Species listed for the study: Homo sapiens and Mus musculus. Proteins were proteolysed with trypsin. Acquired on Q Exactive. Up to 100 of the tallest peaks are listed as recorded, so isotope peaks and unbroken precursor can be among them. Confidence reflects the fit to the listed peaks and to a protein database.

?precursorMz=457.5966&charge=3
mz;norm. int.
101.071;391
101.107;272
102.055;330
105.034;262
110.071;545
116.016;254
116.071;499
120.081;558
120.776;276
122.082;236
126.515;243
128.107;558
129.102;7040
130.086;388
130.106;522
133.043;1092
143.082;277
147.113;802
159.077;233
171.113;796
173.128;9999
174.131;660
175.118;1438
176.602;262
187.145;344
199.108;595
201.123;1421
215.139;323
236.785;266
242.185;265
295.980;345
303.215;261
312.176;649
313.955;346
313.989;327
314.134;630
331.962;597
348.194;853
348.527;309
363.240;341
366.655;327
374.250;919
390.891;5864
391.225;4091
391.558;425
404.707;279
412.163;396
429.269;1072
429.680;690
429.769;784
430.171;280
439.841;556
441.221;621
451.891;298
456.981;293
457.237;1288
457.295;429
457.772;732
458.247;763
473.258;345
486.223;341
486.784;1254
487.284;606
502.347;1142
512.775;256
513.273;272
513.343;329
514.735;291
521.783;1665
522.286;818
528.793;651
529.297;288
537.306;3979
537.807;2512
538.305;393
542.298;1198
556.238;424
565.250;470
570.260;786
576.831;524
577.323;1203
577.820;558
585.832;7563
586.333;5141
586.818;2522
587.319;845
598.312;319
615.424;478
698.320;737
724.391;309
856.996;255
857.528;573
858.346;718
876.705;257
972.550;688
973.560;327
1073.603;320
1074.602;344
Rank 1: SIPTDNQIKARK
Certainty: 0.99
Modified residues: none; Protein's organism: Homo sapiens; Precursor neutral mass: 1369.768 Da
Marked peaks: imm Q = 101.07, imm K = 101.11, y1-H2O = 129.10, y1-NH3 = 130.09, y1-H2O M+1 = 130.11, y1 = 147.11, internal PT-CO = 171.11, a2 = 173.13, a2 M+1 = 174.13, internal PT = 199.11, b2 = 201.12, internal IK = 242.19, y2 = 303.22, internal PTD = 314.13, y3 = 374.25, y10 3+ = 390.89, y10 3+ M+1 = 391.23, y10 3+ M+2 = 391.56, y7 2+ = 429.27, y7 2+ M+1 = 429.77, y8 2+ = 486.78, y8 2+ M+1 = 487.28, y4 = 502.35, y9-NH3 2+ = 528.79, y9-NH3 2+ M+1 = 529.30, y9 2+ = 537.31, y9 2+ M+1 = 537.81, y9 2+ M+2 = 538.31, internal PTDNQ = 556.24, y10-H2O 2+ = 576.83, y10-NH3 2+ = 577.32, y10-NH3 2+ M+1 = 577.82, y10 2+ = 585.83, y10 2+ M+1 = 586.33, y5 = 615.42, y7 = 857.53, y8 = 972.55, y8 M+1 = 973.56, y9 = 1073.60, y9 M+1 = 1074.60